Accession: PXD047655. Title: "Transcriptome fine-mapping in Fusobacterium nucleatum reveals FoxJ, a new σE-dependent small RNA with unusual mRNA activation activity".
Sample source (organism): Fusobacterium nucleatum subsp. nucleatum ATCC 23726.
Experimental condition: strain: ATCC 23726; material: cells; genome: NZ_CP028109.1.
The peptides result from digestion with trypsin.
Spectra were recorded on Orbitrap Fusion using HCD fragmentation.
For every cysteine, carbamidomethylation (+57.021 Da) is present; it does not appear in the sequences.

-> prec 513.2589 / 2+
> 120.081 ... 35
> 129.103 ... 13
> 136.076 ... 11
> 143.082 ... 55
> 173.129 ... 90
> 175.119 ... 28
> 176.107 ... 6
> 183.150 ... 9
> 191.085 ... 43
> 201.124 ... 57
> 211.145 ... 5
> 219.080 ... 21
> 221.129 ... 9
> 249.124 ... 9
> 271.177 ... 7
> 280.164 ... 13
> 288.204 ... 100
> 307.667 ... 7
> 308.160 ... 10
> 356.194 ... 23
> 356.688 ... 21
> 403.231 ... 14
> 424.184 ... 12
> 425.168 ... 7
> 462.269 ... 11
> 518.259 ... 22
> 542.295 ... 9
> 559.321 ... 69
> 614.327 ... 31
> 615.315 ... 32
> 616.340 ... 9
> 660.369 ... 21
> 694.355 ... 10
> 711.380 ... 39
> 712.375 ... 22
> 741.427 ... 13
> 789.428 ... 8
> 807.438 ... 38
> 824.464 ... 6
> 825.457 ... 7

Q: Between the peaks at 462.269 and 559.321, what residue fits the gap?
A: The step is 97.052; proline (P) has residue mass 97.053 and matches it.

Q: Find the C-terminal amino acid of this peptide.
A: R = arginine.

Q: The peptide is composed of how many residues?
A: Residues: 9.

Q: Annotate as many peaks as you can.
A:
175.119	y1 +R
288.204	y2 +I
462.269	y4 +SS
559.321	y5 +P
280.164	y5 2+
660.369	y6 +T
807.438	y7 +F
219.080	b2 +SM
271.177	y2-NH3
542.295	y5-NH3
789.428	y7-H2O
191.085	a2
173.129	internal SI-CO
201.124	internal SI
221.129	internal FT-CO
249.124	internal FT
120.081	F immonium

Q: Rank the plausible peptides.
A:
1) SMFTPSSIR, 99%

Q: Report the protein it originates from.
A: DUF2846 domain-containing protein (HMPREF0397_0730, D5RBZ5), residues 57 to 65.

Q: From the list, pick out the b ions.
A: b2.